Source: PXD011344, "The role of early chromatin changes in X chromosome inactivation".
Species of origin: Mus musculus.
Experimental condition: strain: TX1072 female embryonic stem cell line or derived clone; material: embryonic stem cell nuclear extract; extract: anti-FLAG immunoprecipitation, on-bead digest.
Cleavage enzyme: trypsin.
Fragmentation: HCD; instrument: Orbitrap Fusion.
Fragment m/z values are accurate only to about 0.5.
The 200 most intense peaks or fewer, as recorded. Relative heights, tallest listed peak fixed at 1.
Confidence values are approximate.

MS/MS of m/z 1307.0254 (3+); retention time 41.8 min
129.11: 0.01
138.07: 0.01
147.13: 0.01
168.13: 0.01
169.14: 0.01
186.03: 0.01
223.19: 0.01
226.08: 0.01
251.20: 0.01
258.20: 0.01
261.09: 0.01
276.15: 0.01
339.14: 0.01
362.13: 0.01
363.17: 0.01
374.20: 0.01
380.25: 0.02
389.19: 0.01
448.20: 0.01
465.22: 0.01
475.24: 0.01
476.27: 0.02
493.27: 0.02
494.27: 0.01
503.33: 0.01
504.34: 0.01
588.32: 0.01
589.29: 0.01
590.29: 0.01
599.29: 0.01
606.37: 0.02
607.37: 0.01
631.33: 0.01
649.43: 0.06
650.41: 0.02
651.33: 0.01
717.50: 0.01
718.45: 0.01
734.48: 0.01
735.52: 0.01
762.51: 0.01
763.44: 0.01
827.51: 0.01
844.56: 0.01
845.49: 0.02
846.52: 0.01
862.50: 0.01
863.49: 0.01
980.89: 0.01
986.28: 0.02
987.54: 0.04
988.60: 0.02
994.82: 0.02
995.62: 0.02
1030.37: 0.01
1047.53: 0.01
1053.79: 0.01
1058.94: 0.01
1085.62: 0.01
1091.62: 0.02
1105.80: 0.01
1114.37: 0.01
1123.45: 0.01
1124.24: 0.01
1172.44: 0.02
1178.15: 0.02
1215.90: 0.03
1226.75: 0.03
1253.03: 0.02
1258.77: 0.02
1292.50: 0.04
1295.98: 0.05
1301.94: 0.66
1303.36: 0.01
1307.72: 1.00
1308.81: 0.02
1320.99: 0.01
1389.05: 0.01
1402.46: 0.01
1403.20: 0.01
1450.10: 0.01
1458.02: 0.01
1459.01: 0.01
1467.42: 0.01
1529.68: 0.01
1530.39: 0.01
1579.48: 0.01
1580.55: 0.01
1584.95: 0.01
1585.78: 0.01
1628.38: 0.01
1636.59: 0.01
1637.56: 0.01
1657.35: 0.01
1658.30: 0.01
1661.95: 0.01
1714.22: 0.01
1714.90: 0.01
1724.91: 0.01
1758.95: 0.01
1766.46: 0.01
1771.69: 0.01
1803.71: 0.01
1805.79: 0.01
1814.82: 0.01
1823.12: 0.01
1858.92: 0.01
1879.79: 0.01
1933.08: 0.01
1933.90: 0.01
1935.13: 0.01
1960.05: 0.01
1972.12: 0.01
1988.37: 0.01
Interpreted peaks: y5 (649.43) | y8 (987.54) | y32^3+ (1226.75) | b3 (380.25) | b4 (493.27) | b5 (606.37) | b18^2+ (994.82) | b4-NH3 (476.27) | b7-NH3 (845.49) | b4 M+1 (494.27) | b5 M+1 (607.37) | y5 M+1 (650.41) | b7-NH3 M+1 (846.52) | y8 M+1 (988.60)
Best match: QNHILKQPALGHPGQRPDKEPNLAYEPQLPYIEK - highly likely
Chemical formula: C177H276N50O51
Calculated monoisotopic mass: 3918.0541 Da
Share of listed intensity explained: 12%
Bonds covered: 7 of 33
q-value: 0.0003
Protein: Tight junction protein 1 (Tjp1, P39447)
Measured neutral mass: 3918.054 Da
Stretches of unproven order: Q1-N2, K6-D18, K19-E26, P27-L29, P30-K34